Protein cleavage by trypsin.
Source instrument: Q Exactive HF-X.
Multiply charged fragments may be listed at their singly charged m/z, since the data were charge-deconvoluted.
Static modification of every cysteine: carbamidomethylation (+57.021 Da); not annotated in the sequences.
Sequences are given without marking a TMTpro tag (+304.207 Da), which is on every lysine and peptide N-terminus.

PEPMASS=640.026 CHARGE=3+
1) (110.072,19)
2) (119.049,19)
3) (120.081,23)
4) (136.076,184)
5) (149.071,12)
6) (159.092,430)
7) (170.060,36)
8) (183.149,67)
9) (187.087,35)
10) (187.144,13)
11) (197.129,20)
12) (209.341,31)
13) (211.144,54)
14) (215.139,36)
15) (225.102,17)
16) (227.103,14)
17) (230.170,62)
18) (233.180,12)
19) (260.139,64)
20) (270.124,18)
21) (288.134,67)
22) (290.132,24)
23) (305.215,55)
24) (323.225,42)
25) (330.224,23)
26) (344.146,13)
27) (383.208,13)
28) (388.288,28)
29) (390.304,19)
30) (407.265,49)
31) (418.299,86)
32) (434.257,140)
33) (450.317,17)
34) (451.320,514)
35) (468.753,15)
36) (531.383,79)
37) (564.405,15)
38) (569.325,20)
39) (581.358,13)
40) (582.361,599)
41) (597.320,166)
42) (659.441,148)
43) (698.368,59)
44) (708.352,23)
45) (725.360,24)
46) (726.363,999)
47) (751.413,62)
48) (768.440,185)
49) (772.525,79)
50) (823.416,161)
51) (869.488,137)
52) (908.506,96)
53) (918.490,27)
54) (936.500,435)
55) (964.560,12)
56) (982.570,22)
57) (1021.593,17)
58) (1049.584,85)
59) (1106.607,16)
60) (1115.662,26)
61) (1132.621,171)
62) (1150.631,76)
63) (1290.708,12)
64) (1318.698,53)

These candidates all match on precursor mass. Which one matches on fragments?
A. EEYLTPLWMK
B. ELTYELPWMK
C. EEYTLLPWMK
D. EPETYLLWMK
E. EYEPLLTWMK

E.

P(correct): 99%
Peak assignments: Imm-Y (136.08); Imm-W (159.09); internal PL-CO (183.15); internal LT-CO (187.14); internal LT-H2O (197.13); internal PL (211.14); internal LT (215.14); internal EP (227.10); internal TW-CO (260.14); internal TW-H2O (270.12); internal TW (288.13); whole tag (305.22); b1 (434.26); y1 (451.32); a2 (569.33); y2 (582.36); b2 (597.32); a3 (698.37); b3-H2O (708.35); b3 (726.36); y3-NH3 (751.41); y3 (768.44); b4 (823.42); y4 (869.49); a5 (908.51); b5-H2O (918.49); b5 (936.50); y5-H2O (964.56); y5 (982.57); a6 (1021.59); b6 (1049.58); b7-H2O (1132.62); b7 (1150.63); b8-H2O (1318.70)